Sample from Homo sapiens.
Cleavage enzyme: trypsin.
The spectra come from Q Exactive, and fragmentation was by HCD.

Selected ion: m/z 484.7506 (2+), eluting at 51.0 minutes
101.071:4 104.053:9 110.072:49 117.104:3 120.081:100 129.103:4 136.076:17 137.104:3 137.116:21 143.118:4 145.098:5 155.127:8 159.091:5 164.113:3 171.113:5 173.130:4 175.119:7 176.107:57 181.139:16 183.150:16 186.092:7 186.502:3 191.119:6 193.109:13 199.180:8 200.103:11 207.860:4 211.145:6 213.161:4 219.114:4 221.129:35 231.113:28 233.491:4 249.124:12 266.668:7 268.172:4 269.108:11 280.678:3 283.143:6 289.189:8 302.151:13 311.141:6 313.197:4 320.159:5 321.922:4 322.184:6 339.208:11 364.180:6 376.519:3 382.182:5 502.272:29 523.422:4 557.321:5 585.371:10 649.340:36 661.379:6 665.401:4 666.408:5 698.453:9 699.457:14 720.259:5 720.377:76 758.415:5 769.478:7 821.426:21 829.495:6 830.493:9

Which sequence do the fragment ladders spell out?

The uncharged mass of the precursor at m/z 484.7506 (2+) is 967.487 Da.

y series from the C-terminal end, starting value H2O + H+ (19.018):
y1 181.139: +162.121 = R(+6.02)
y2 268.172: +87.033 = S
y3 339.208: +71.036 = A
y4 502.272: +163.064 = Y
y5 649.340: +147.068 = F
y6 720.377: +71.037 = A
y7 821.426: +101.049 = T
Interval from the last y ion to the full peptide (MH+): 147.07 = F

b ladder (N-terminus first), start = proton (1.007):
b2 249.124: +248.117 = maybe F + T; order not shown
b3 320.159: +71.035 = A

With a calculated mass of 967.486 Da, FTAFYASR(+6.02) is the matched peptide.

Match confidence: almost certain
Annotation: imm. F 120.081 | imm. Y 136.076 | y1-NH3 164.113 | y1 181.139 | int AF-CO 191.119 | int AF 219.114 | a2 221.129 | b2-H2O 231.113 | b2 249.124 | y2 268.172 | int FY-CO 283.143 | b3-H2O 302.151 | int FY 311.141 | b3 320.159 | y3-NH3 322.184 | y3 339.208 | y4 502.272 | y5 649.340 | y6 720.377 | y7 821.426